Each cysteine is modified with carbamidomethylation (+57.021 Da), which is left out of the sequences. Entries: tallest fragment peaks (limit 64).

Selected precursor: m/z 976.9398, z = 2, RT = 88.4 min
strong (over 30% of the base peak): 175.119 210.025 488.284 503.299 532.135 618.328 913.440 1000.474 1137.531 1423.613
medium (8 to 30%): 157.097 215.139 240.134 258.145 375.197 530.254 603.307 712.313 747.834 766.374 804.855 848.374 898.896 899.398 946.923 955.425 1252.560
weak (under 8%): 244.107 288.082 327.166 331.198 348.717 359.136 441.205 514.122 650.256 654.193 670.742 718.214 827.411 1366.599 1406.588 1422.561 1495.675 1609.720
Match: [Carbamyl]-LTSNAGNDHSFYDLAER (fairly confident)
Precursor mass error: -0.5 ppm | Explained intensity: 70% | Backbone bonds with an ion: 15 of 16 | Species: Salmo salar | Stretches of unproven order: A15-E16
Fragment ions:
ion	m/z
b1	157.097
y1	175.119
b2-H2O	240.134
b2	258.145
b3-H2O	327.166
y3	375.197
b4-H2O	441.205
y4	488.284
b5	530.254
y5	603.307
y12^2	712.313
y13^2	747.834
y6	766.374
y14^2	804.855
y15^2	848.374
y16^2	898.896
y16^2 isotope	899.398
y7	913.440
y8	1000.474
y9	1137.531
y10	1252.560
y11	1366.599
y12-NH3	1406.588
y12	1423.613

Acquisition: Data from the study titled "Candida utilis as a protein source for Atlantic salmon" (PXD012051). The sample analysed here came from Salmo salar. Experimental condition: material: blood plasma. The digest was prepared with trypsin. The peptides were measured on Q Exactive.